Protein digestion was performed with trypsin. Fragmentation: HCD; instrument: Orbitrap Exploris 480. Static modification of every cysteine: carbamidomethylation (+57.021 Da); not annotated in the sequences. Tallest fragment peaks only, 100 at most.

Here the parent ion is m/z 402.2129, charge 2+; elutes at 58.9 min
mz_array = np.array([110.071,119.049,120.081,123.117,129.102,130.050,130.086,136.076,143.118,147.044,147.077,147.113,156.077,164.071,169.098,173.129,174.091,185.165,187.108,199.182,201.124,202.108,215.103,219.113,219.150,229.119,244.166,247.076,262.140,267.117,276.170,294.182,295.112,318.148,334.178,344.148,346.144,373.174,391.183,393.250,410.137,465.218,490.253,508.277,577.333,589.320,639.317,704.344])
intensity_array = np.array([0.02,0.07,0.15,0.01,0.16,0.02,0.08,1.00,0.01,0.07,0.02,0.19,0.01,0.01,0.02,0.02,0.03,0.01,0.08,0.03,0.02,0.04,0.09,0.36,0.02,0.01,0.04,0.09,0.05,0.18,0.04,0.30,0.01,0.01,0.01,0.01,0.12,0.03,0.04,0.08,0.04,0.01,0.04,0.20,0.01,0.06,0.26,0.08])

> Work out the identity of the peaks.
147.113 = y1 | 262.140 = y2 | 391.183 = y3 | 490.253 = y4 | 589.320 = y5 | 704.344 = y6 | 215.103 = b2 | 129.102 = y1-H2O | 130.086 = y1-NH3 | 373.174 = y3-H2O | 187.108 = a2

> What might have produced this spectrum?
{"VDVVEDK": 0.99}